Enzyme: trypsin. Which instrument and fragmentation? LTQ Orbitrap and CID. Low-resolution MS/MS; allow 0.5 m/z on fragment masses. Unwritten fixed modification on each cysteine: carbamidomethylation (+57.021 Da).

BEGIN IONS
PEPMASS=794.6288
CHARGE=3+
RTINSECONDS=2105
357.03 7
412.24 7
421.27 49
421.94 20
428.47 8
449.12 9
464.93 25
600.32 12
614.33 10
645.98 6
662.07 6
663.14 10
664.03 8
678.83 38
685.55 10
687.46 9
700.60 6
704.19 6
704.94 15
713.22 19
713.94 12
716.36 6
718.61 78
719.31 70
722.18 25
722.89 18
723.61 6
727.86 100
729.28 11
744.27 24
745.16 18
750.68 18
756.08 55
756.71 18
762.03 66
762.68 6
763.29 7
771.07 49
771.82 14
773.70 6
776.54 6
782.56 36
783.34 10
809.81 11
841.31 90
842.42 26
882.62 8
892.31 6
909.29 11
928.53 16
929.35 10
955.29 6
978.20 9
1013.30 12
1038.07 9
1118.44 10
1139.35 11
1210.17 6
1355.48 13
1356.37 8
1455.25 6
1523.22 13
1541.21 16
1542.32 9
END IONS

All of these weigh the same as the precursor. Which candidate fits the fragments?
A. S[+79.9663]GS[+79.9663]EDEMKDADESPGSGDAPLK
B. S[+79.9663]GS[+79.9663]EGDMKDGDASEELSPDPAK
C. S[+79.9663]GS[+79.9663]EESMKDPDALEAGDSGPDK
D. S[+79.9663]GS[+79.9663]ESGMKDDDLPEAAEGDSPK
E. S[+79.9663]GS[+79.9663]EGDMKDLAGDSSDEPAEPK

(A)
Matched b and y ions stand at 19 for A, 6 for B, 3 for C, 2 for D and 2 for E.

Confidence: near certain
What each peak is: 357.03 y3, 421.27 y9²⁺, 464.93 y10²⁺, 600.32 y6, 614.33 b11-H3PO4²⁺, 663.14 b11²⁺, 678.83 b12-H3PO4²⁺, 687.46 y7 or y20-H3PO4³⁺, 718.61 b12-H2O²⁺, 722.18 b13-H3PO4²⁺, 727.86 b12²⁺, 744.27 y8, 762.03 precursor-H3PO4³⁺, 771.07 b13²⁺, 809.81 y16²⁺, 841.31 y9, 842.42 y9 M+1, 882.62 b16-H2O²⁺, 928.53 y10 or b18-H3PO4²⁺, 978.20 b18²⁺, 1013.30 b19²⁺ or b20-H3PO4²⁺, 1118.44 b21²⁺, 1139.35 b9, 1210.17 b10, 1541.21 b13, 1542.32 b13 M+1